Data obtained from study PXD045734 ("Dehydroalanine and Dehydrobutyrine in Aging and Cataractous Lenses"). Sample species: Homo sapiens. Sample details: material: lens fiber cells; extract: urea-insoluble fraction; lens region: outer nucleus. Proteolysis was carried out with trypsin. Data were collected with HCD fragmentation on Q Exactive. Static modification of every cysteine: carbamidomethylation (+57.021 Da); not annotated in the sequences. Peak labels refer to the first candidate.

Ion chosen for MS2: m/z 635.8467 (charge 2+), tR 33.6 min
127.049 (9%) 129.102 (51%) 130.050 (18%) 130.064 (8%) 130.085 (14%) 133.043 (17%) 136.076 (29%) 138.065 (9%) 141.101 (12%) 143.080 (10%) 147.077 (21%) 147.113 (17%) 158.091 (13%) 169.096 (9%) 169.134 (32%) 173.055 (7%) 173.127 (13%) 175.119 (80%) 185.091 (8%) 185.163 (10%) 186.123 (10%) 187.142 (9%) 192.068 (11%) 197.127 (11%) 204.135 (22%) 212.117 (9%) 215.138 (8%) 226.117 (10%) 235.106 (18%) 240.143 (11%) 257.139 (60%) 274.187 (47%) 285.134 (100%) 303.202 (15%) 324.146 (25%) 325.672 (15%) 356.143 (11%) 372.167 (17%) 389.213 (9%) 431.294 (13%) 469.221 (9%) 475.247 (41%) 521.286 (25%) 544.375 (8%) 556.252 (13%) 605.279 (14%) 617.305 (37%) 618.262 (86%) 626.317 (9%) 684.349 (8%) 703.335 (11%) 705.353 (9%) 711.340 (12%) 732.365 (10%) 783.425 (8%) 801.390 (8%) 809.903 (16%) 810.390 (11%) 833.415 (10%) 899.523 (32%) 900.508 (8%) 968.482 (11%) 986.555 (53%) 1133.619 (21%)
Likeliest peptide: unknown